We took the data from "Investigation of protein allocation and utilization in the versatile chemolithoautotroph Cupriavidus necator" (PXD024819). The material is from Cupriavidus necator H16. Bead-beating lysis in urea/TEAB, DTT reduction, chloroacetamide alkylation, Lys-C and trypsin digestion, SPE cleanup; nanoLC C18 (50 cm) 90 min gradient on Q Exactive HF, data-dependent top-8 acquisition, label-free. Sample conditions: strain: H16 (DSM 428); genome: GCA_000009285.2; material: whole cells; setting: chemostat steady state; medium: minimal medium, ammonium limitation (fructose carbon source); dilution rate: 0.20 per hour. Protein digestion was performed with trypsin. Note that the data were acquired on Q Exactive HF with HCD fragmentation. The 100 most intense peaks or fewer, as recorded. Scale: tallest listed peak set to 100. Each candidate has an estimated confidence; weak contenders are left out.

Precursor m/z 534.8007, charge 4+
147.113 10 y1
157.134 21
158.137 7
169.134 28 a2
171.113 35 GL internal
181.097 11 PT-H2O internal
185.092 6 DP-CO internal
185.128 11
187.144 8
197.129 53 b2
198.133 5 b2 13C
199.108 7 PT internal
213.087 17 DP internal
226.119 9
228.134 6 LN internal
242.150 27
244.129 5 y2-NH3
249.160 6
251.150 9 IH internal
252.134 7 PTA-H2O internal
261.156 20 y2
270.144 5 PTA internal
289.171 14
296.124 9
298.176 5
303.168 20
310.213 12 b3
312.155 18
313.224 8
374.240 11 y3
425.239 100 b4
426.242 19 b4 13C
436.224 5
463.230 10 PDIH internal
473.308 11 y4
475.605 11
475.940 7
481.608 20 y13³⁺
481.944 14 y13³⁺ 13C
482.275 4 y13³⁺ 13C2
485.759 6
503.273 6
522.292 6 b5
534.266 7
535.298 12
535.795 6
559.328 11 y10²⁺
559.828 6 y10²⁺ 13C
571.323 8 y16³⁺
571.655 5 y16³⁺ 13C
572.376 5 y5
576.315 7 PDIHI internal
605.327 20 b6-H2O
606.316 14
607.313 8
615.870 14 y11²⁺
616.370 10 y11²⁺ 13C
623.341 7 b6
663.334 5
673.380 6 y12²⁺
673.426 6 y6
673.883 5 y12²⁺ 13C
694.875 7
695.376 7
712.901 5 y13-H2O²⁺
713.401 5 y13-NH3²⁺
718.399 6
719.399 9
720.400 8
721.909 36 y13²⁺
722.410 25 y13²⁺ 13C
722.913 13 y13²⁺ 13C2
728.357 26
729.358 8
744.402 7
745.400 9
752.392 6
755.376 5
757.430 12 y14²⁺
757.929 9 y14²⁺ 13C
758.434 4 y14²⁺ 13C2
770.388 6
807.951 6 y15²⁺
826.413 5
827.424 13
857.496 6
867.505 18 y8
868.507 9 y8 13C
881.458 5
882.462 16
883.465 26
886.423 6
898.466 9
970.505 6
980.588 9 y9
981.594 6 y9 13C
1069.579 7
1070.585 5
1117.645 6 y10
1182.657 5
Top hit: (+26)-LGLDPTAPDIHIGHTVVLNK
Probability correct: 0.90
Mods: an acetaldehyde adduct on the N-terminus; Calculated mass: 2135.1739 Da; Backbone bonds with an ion: 17 of 19; Protein match: Tyrosine--tRNA ligase (tyrS, Q0KED1); Residues: 56-75; Observed mass: 2135.174 Da; Residues whose order the peaks leave open: L1-G2, G13-H14